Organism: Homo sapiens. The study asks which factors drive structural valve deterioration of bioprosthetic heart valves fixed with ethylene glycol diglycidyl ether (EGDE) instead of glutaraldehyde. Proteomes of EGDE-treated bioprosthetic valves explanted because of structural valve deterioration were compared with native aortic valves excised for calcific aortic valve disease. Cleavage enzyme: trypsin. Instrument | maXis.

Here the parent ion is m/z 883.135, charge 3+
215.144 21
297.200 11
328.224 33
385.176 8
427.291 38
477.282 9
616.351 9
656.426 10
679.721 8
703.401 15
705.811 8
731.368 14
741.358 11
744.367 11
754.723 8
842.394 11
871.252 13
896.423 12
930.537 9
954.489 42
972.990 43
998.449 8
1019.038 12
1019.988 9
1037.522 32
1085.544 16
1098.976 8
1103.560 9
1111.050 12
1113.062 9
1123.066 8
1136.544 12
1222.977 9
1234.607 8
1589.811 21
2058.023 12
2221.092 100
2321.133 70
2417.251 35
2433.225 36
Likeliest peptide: unassigned
Precursor neutral mass: 2646.383 Da